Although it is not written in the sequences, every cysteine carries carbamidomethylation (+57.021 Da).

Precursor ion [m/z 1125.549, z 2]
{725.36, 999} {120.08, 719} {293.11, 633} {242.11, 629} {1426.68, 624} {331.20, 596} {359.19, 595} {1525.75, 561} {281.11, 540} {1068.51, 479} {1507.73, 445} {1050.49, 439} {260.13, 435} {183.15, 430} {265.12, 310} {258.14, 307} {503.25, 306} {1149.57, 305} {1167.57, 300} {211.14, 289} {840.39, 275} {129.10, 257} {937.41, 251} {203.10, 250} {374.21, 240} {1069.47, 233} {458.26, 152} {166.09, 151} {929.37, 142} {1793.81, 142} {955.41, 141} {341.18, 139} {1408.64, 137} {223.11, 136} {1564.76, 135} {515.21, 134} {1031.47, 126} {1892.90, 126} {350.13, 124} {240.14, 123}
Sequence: TTGVVLDSGDGVTHSVPIYEGF 99%
Share of listed intensity explained: 76% | Bonds covered: 12 of 21 | Measured neutral mass: 2249.083 Da | Specificity: one end was not made by the enzyme
Peak identities:
{725.36, 999}(y6+) {120.08, 719}(Imm-F) {293.11, 633}(int(YE)) {242.11, 629}(b3-H2O+) {1426.68, 624}(b15+) {331.20, 596}(a4+) {359.19, 595}(b4+) {1525.75, 561}(b16+) {281.11, 540}(n/a) {1068.51, 479}(n/a) {1507.73, 445}(b16-H2O+) {1050.49, 439}(n/a) {260.13, 435}(b3+) {183.15, 430}(int(PI-CO)) {265.12, 310}(int(YE-CO)) {258.14, 307}(int(TGV)) {503.25, 306}(int(PIYE)) {1149.57, 305}(y10+) {1167.57, 300}(n/a) {211.14, 289}(int(PI)) {840.39, 275}(y16++) {129.10, 257}(n/a) {937.41, 251}(n/a) {203.10, 250}(b2+) {374.21, 240}(int(PIY)) {1069.47, 233}(n/a) {458.26, 152}(b5+) {166.09, 151}(y1+) {929.37, 142}(n/a) {1793.81, 142}(n/a) {955.41, 141}(n/a) {341.18, 139}(b4-H2O+) {1408.64, 137}(b15-H2O+) {223.11, 136}(y2+) {1564.76, 135}(y15+) {515.21, 134}(y4+) {1031.47, 126}(n/a) {1892.90, 126}(n/a) {350.13, 124}(int(YEG)) {240.14, 123}(int(TGV-H2O))

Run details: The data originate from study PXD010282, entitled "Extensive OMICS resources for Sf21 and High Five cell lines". Organisms in this study: Spodoptera frugiperda and Trichoplusia ni. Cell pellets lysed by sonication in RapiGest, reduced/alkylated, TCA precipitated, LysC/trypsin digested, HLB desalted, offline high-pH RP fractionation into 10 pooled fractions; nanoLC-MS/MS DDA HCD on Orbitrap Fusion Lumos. The sample: strain: High Five; material: cells; extract: tryptic peptides, high pH reversed-phase prefractionated; method: MaxQuant Andromeda peak list, HCD FTMS. enzyme=trypsin. Multiply charged fragments may be listed at their singly charged m/z, since the data were charge-deconvoluted.